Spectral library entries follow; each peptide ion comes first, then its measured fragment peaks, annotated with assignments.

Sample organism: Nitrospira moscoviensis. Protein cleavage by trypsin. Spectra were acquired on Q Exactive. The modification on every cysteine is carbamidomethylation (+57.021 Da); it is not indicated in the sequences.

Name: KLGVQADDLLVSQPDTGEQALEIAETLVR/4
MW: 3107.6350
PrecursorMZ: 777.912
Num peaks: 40
215.139 16 int(TL)
216.097 18 int(SQ)
217.135 15
242.149 13
243.130 12
274.186 19 y2
314.131 15 int(PDT)
387.269 17 y3
488.318 35 y4
500.194 23 int(PDTGE)
561.265 17
617.360 49 y5
628.250 21 int(PDTGEQ)
674.351 15
688.395 100 y6
699.287 27
801.478 80 y7
812.395 17
827.426 25 b8
855.477 15
871.455 13 y16++
871.943 14
878.468 40
912.505 12 y8-H2O
926.481 14 y17-H2O++
930.520 71 y8
935.493 16
940.506 61 b9
941.526 30
991.558 18
1043.603 33 y9
1053.590 80 b10
1114.632 30 y10
1115.653 14
1152.656 23 b11
1201.693 21
1242.721 15
1254.677 19
1258.713 23
1367.752 16 b13
Chance of being right: 99%